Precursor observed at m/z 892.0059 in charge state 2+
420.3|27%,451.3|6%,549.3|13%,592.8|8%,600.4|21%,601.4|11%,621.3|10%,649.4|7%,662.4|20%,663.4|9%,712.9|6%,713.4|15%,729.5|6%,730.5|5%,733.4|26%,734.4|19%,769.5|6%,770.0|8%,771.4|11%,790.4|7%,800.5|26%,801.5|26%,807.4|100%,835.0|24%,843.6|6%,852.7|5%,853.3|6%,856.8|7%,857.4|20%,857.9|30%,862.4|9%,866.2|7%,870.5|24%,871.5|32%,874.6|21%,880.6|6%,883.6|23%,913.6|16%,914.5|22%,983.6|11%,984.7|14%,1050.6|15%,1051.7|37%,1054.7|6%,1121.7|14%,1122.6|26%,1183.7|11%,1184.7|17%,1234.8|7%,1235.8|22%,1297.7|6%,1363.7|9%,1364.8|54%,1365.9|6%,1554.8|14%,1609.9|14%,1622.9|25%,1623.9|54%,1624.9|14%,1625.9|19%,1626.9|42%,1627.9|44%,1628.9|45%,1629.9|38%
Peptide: [+304.2071]-DELAHIAELQIAR
Chance of being right: 99%
Mods: a TMTpro tag on the N-terminus
Formula: C72[13C]7H132N20[15N]2O24
Calculated mass: 1781.9960 Da
Precursor mass error: +0.7 ppm
Intensity explained: 23%
Backbone bonds with an ion: 10 of 12
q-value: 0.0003
From protein: Chaperone protein ClpB (clpB, A0A291QCB4)
Residues: 773-785
Species: Streptomyces formicae
Measured neutral mass: 1781.997 Da
Residues whose order the peaks leave open: L9-Q10, A12-R13
Fragment ions:
600.4,y5
729.5,y6
800.5,y7
913.6,y8
1050.6,y9
1121.7,y10
1234.8,y11
1363.7,y12
420.3,b1
549.3,b2
662.4,b3
733.4,b4
870.5,b5
983.6,b6
1054.7,b7
1183.7,b8
712.9,b10^2
769.5,b11^2
663.4,b3 M+1

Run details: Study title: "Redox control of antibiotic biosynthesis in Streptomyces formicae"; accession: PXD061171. Material from Streptomyces formicae was analysed. The peptides come from proteins digested with trypsin. Measured on Orbitrap Eclipse (CID). Expect fragment mass errors of up to 0.5 m/z.